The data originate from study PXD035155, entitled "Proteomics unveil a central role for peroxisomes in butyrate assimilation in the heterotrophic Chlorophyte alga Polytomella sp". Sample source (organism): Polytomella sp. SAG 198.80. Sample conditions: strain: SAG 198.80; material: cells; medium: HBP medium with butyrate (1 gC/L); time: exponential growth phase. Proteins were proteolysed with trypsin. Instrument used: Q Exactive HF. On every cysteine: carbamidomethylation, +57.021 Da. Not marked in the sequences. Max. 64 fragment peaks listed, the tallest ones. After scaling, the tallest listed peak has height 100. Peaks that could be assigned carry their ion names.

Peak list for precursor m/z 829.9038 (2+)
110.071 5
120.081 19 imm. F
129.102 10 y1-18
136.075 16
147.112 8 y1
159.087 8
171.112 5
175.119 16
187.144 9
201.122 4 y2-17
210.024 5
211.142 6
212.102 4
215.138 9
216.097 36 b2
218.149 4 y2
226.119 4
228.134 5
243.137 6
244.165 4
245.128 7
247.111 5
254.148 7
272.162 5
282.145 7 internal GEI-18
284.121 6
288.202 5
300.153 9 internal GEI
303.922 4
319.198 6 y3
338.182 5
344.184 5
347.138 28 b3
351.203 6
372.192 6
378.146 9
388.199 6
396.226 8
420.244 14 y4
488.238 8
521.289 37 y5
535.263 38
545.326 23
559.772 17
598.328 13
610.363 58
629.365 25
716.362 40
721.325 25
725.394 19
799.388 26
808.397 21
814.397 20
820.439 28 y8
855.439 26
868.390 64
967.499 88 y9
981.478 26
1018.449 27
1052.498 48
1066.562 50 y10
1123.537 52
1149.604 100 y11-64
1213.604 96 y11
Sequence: TNMVM(ox)VFGEITTTAK, probability 0.90
Elemental formula: C71H119N17O24S2
Calculated mass: 1657.8055 Da
Precursor error: -7.5 ppm
Intensity explained: 42%
Bond coverage: 11 of 14
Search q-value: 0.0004